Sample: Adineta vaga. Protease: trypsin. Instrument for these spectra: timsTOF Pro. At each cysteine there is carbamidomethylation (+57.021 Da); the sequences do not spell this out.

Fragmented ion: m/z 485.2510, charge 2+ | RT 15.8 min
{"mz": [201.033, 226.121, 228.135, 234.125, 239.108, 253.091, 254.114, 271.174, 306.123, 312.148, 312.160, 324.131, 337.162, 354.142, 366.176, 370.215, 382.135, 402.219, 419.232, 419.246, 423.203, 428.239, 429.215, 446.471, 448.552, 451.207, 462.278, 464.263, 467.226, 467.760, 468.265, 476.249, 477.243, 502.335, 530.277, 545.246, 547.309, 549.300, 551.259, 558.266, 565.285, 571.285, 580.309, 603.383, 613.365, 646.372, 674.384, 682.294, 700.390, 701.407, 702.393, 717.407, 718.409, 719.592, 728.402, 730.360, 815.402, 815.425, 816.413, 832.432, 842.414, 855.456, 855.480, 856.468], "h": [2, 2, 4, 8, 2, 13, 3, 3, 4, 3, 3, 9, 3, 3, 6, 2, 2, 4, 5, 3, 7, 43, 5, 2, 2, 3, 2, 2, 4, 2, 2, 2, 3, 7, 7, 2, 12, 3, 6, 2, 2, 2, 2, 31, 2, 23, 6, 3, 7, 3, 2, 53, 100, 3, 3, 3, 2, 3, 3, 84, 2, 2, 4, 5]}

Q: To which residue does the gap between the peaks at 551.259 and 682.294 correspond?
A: Between the peaks lies a gap of 131.035, matching methionine (M), for which the residue mass is 131.040.

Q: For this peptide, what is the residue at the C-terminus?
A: Arginine (R)

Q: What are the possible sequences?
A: HDAVQMLR 99%

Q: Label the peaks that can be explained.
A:
* 228.135 = int(VQ)
* 253.091 = b2
* 271.174 = y2-NH3
* 306.123 = b3-H2O
* 324.131 = b3
* 402.219 = y3-NH3
* 419.246 = y3
* 423.203 = b4
* 476.249 = precursor-H2O(2+)
* 530.277 = y4-NH3
* 547.309 = y4
* 551.259 = b5
* 646.372 = y5
* 682.294 = b6
* 700.390 = y6-NH3
* 717.407 = y6
* 815.402 = y7-NH3
* 832.432 = y7